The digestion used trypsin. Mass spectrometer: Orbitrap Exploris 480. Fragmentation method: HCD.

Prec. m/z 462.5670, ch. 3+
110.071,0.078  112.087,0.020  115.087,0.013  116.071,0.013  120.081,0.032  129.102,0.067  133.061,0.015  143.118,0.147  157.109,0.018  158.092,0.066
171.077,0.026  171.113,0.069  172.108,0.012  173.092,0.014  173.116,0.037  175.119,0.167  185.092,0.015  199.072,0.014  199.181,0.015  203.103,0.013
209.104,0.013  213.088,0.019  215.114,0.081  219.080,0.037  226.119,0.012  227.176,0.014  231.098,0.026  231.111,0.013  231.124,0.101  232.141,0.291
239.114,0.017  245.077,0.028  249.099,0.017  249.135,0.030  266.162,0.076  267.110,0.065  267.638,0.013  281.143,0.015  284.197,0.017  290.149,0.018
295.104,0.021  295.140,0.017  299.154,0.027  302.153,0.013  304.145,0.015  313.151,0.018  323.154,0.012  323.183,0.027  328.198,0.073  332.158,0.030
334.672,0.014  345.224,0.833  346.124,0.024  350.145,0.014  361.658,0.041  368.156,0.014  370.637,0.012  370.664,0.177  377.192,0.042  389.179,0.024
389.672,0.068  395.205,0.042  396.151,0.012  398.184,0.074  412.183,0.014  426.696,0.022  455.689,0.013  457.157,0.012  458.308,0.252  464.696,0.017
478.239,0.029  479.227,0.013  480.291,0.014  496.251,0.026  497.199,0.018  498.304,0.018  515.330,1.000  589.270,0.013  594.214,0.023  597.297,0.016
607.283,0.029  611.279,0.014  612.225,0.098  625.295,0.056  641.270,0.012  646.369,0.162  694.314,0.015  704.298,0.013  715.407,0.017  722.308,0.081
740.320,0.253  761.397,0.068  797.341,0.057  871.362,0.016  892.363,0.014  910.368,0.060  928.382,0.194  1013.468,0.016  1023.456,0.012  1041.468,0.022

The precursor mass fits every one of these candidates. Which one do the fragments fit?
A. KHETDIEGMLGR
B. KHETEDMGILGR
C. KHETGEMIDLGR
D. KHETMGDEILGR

B
Matched b and y fragment ions: 9 for A, 19 for B, 8 for C and 11 for D.

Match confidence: 0.99
Labelled peaks: Imm-H (110.071); Imm-R-NH3 (112.087); internal GI-CO (143.118); y1-H2O (157.109); y1-NH3 (158.092); internal GI (171.113); y3²⁺ (173.116); y1 (175.119); internal IL-CO (199.181); internal ET-CO (203.103); internal ET-H2O (213.088); y2-NH3 (215.114); internal IL (227.176); internal ET (231.098); y2 (232.141); internal HE-CO (239.114); internal ED (245.077); internal HE-H2O (249.099); b2-NH3 (249.135); b2 (266.162); internal HE (267.110); internal GIL (284.197); internal MGI (302.153); b5-H2O²⁺ (304.145); b5²⁺ (313.151); y3-NH3 (328.198); y3 (345.224); internal TED (346.124); internal HET-H2O (350.145); b6-H2O²⁺ (361.658); internal HET (368.156); b6²⁺ (370.664); b3-H2O (377.192); b3 (395.205); b8-H2O²⁺ (455.689); y4 (458.308); b8²⁺ (464.696); b4-H2O (478.239); b4-NH3 (479.227); b4 (496.251); internal HETE (497.199); y5-NH3 (498.304); y5 (515.330); a5 (597.297); b5-H2O (607.283); b5 (625.295); y6 (646.369); b6-H2O (722.308); b6 (740.320); y7 (761.397); b7 (871.362); b8-H2O (910.368); b8 (928.382); a9 (1013.468); b9-H2O (1023.456); b9 (1041.468)